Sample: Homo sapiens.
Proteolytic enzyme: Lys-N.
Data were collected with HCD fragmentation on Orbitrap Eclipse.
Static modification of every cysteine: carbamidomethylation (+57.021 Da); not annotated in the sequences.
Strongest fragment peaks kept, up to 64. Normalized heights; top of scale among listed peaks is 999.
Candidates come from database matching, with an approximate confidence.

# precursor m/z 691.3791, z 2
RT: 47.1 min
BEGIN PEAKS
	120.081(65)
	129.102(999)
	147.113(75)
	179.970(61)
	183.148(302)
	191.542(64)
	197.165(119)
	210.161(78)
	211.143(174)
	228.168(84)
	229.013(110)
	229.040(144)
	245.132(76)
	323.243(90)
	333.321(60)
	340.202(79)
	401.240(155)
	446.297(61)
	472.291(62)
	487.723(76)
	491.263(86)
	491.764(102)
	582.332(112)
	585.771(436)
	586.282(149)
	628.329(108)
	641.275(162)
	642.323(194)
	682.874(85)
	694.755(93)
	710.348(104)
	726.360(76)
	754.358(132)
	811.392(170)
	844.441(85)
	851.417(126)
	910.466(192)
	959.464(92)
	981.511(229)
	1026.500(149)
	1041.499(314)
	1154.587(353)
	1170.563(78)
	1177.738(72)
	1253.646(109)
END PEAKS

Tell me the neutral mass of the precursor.
The m/z less the proton mass (1.00728), all multiplied by 2, is 1380.744 Da.

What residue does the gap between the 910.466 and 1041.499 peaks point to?
The spacing comes out at 131.033. That corresponds to methionine (M), residue mass 131.040.

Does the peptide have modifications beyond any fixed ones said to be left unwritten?
No reportable modification.

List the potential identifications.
{"KVIMVTGDHPITA": "99%"}

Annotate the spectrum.
  210.161 b2-H2O+
  211.143 b2-NH3+
  228.168 b2+
  323.243 b3-H2O+
  401.240 y4+
  472.291 b4+
  491.263 b9++
  491.764 b9++ isotope
  682.874 p-NH3++
  710.348 y7+
  811.392 y8+
  910.466 y9+
  981.511 b9+
  1041.499 y10+
  1154.587 y11+
  1253.646 y12+